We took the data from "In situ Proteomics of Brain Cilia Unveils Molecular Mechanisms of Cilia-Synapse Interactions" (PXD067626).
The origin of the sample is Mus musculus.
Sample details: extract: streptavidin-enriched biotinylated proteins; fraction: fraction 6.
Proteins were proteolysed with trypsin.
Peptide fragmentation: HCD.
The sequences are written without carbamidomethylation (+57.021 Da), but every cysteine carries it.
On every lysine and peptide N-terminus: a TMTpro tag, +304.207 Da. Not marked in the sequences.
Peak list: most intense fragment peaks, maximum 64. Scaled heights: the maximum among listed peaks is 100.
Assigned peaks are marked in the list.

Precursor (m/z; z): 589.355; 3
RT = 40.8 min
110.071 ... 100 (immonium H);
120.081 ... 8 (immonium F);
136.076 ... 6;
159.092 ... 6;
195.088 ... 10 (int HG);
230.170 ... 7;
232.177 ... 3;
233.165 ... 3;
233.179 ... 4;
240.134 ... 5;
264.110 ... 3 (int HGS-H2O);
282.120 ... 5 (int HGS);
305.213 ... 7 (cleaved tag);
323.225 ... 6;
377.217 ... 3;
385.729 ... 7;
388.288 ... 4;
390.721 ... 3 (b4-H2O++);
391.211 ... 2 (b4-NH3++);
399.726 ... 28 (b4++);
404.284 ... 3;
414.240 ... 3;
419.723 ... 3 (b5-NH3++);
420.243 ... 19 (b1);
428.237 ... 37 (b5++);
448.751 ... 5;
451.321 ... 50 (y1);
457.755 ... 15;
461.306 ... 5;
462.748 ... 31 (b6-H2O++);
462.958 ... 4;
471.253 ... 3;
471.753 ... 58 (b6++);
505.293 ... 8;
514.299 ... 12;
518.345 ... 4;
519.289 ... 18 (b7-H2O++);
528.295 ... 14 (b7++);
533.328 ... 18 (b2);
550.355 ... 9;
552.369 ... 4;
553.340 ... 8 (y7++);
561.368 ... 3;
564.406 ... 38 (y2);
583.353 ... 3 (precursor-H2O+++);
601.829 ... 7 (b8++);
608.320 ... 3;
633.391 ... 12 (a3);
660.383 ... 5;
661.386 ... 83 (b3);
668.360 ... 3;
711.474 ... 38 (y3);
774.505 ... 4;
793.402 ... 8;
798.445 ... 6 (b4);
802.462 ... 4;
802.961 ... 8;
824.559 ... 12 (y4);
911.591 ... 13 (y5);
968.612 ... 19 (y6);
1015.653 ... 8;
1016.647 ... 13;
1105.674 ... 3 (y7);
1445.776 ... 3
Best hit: DLQHGSLFLK, secure
Mods: only the fixed ones; Chemical formula: C69[13C]14H134N16[15N]4O21; Explained intensity: 78%; Protein: L-lactate dehydrogenase A chain (Ldha, P06151)